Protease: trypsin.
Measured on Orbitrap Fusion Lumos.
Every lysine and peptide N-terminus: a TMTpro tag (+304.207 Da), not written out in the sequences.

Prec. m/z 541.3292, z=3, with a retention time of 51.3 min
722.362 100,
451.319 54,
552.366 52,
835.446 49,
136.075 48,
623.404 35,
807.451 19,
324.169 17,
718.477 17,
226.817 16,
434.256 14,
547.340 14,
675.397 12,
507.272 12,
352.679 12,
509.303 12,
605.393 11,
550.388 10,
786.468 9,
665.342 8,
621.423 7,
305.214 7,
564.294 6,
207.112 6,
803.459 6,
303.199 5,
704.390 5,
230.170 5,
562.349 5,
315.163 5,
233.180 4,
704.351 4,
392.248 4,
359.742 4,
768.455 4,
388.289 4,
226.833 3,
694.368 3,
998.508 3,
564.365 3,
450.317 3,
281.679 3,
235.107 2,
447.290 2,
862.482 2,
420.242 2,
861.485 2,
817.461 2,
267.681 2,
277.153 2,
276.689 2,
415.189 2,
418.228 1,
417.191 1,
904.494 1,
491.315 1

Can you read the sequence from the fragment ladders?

With a charge of 3+, the precursor at m/z 541.3292 amounts to 1620.966 Da as a neutral molecule.

y ladder, read from the C-terminal end, beginning with water plus a proton (19.018):
y1 451.319: +432.301 = K(+304.21)
y2 550.388: +99.069 = V
y3 621.423: +71.035 = A
y4 718.477: +97.054 = P
What remains between the final y ion and the whole peptide (MH+)? 903.50 = residues left unassigned

b ladder (N-terminus first), start = proton (1.007):
b1 434.256: +433.249 = E with the terminal +304.21
b2 547.340: +113.084 = L/I
b3 675.397: +128.057 = Q
b4 803.459: +128.062 = Q

Across the two ladders, b 803.459 to the complement of y 718.477: 101.04 = T

The match is ELQQTPAVK (calculated mass 1620.970 Da). The ladders do not distinguish L from I.

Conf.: 99%
Fragment assignments: 305.21 [whole tag]; 359.74 [y(4) 2+]; 434.26 [b(1)]; 451.32 [y(1)]; 547.34 [b(2)]; 550.39 [y(2)]; 621.42 [y(3)]; 675.40 [b(3)]; 718.48 [y(4)]; 803.46 [b(4)]
Likely also present: SDGTGLYATK, charge 3, m/z 540.97; its peaks: 507.27 [b(2)]; 552.37 [y(2)]; 564.29 [b(3)]; 623.40 [y(3)]; 665.34 [b(4)]; 722.36 [b(5)]; 786.47 [y(4)]; 835.45 [b(6)]; 998.51 [b(7)]